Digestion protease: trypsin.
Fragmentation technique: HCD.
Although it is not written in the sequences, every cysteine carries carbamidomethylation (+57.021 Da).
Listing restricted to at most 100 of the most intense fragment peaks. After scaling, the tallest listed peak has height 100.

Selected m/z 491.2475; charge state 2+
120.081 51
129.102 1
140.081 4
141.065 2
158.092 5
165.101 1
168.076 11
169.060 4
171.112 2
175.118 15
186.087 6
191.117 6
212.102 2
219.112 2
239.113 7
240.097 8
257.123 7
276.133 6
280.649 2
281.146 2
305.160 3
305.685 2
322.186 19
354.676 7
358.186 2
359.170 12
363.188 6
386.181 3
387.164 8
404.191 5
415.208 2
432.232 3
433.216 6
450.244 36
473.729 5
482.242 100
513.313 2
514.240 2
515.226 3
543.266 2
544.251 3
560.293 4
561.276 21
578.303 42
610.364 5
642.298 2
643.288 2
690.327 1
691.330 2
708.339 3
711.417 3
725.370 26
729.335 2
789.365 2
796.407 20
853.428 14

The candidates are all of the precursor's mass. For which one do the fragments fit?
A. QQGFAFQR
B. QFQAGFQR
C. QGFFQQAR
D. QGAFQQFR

D
Ion matches (b and y): 6 for A, 6 for B, 4 for C and 11 for D.

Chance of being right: 99%
Assignments:
m/z 482.242: precursor-H2O^2+
m/z 120.081: F immonium
m/z 578.303: y4
m/z 450.244: y3
m/z 725.370: y5
m/z 561.276: y4-NH3
m/z 796.407: y6
m/z 322.186: y2
m/z 175.118: y1
m/z 853.428: y7
m/z 168.076: b2-H2O
m/z 240.097: b3-NH3
m/z 387.164: b4-NH3
m/z 354.676: y5-NH3^2+
m/z 257.123: b3
m/z 239.113: b3-H2O
m/z 186.087: b2
m/z 363.188: y5^2+
m/z 276.133: internal-FQ
m/z 191.117: internal-AF-CO
m/z 433.216: y3-NH3
m/z 158.092: a2
m/z 404.191: b4
m/z 560.293: y4-H2O
m/z 169.060: b2-NH3
m/z 386.181: b4-H2O
m/z 305.160: y2-NH3
m/z 515.226: b5-NH3
m/z 708.339: y5-NH3
m/z 432.232: y3-H2O
m/z 642.298: b6-H2O
m/z 514.240: b5-H2O
m/z 219.112: internal-AF
m/z 789.365: b7-H2O